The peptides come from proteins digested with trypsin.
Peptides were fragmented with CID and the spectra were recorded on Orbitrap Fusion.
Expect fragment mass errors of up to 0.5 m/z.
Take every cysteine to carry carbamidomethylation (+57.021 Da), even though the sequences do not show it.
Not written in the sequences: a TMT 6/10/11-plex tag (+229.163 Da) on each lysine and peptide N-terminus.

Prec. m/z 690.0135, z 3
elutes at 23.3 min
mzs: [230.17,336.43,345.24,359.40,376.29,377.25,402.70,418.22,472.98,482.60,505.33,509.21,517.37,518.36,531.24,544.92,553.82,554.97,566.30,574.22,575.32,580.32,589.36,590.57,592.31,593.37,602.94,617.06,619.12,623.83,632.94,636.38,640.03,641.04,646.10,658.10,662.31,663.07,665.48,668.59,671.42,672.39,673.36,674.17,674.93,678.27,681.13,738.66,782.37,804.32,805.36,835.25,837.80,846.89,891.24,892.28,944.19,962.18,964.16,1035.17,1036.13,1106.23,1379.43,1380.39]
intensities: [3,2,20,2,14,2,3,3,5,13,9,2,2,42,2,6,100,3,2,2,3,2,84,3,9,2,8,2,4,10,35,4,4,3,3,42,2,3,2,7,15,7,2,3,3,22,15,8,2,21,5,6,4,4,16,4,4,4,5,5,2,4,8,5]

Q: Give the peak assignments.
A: y1 +K at 376.29; y2 +E at 505.33; y4^2 +PS at 345.24; y5 +D at 804.32; y5^2 at 402.70; y6 +S at 891.24; y8^2 +AA at 517.37; b6 at 835.25; b7 +E at 964.16; b7^2 at 482.60; b8^2 +A at 518.36; b9^2 +A at 553.82; b10^2 +A at 589.36; b11^2 +S at 632.94; b12 +D at 1379.43; b15^2 +PSE at 846.89; y4-H2O at 671.42; b11-H2O^2 at 623.83; b12-H2O^2 at 681.13; b15-H2O^2 at 837.80; y3 or b3 at 592.31; y11-H2O^2 or y11-NH3^2 at 658.10; b13^2 or y13^2 at 738.66; y1+i at 377.25; y4-H2O+i at 672.39; y5+i at 805.36; y6+i at 892.28; b12+i at 1380.39

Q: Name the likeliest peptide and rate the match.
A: SQM[Oxidation]SGVEAAASDPSEK, 99%